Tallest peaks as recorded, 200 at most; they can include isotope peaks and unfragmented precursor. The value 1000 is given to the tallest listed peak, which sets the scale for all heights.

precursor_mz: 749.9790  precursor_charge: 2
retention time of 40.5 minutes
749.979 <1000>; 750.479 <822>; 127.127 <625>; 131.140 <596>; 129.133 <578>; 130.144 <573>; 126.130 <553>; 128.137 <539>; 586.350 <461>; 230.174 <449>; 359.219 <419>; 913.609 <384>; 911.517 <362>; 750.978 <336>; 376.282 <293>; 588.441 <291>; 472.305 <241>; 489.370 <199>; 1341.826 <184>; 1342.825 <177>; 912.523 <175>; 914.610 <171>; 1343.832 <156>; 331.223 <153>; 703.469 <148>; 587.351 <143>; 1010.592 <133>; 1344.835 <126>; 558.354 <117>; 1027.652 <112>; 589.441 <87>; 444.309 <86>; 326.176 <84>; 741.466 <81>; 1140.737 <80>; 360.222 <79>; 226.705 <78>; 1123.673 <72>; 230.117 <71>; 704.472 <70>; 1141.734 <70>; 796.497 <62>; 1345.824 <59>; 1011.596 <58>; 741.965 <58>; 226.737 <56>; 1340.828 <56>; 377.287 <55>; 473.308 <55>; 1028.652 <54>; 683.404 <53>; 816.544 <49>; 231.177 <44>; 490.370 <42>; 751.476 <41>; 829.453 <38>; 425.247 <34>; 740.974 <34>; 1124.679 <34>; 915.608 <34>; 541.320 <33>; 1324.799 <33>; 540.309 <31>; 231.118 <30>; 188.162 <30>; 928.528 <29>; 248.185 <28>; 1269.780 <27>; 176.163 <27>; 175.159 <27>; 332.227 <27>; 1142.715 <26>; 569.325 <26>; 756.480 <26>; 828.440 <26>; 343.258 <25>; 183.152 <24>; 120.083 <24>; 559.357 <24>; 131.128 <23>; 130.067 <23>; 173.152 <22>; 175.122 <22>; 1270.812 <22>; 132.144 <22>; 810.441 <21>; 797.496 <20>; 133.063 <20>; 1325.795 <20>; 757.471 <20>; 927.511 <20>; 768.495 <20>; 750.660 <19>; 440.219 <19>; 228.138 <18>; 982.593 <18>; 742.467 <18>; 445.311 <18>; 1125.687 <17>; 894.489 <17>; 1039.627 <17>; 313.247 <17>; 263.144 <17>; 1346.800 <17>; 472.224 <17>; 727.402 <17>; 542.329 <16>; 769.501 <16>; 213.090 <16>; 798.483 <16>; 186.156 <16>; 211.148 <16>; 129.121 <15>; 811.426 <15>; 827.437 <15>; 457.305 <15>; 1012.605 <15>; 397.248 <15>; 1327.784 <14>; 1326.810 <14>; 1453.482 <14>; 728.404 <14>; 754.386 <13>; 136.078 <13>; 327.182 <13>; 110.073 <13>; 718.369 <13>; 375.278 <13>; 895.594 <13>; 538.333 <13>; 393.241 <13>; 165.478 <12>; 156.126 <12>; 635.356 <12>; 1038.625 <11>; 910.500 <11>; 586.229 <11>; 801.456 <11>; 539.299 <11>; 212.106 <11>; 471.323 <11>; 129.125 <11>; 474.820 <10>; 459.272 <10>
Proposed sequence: [TMT6plex]-ELNPLDVLK[TMT6plex]
Probability correct: 0.99
PTMs: a TMT 6/10/11-plex tag on the N-terminus and a TMT 6/10/11-plex tag on K9
Elemental formula: C63[13C]8H121N13[15N]2O19
Theoretical neutral mass: 1497.9172 Da
Intensity explained: 85%
Stretches of unproven order: none
Ions assigned: 126.130 reporter ion, 127.127 reporter ion, 128.137 reporter ion, 129.125 reporter ion, 129.133 reporter ion, 130.144 reporter ion, 131.140 reporter ion, 132.144 reporter ion+i, 183.152 int(PL-28), 211.148 int(PL), 212.106 int(NP), 228.138 int(LN), 230.174 whole tag, 231.177 whole tag+i, 326.176 int(PLD), 327.182 int(PLD)+i, 331.223 a1, 332.227 a1+i, 359.219 b1, 360.222 b1+i, 376.282 y1, 377.287 y1+i, 425.247 int(PLDV), 440.219 int(NPLD), 444.309 a2, 445.311 a2+i, 457.305 y6(2+), 472.305 b2, 473.308 b2+i, 489.370 y2, 490.370 y2+i, 538.333 int(PLDVL), 558.354 a3, 559.357 a3+i, 569.325 b3-17, 586.350 b3, 587.351 b3+i, 588.441 y3, 589.441 y3+i, 683.404 b4, 703.469 y4, 704.472 y4+i, 740.974 precursor-18(2+), 741.466 precursor-17(2+), 741.965 precursor-17(2+)+i, 742.467 precursor-17(2+)+2i, 749.979 precursor(2+), 750.479 precursor(2+)+i, 750.978 precursor(2+)+2i, 751.476 precursor(2+)+3i, 768.495 a5, 769.501 a5+i, 796.497 b5, 797.496 b5+i, 816.544 y5, 894.489 b6-17, 895.594 y6-18, 911.517 b6, 912.523 b6+i, 913.609 y6, 914.610 y6+i, 915.608 y6+2i, 982.593 a7, 1010.592 b7, 1011.596 b7+i, 1012.605 b7+2i, 1027.652 y7, 1028.652 y7+i, 1123.673 b8, 1124.679 b8+i, 1125.687 b8+2i, 1140.737 y8, 1141.734 y8+i

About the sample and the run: The biological source of the sample is Arabidopsis thaliana. Whole 9-day-old seedlings treated 12 h with 5 µg/mL tunicamycin or untreated; urea lysis, TCA precipitation, trypsin digestion, TMT labelling, high-pH reverse-phase fractionation, nanoLC-MS/MS on Q Exactive Plus. Sample details: material: whole seedlings. The proteins were cleaved with trypsin. Acquired with HCD fragmentation.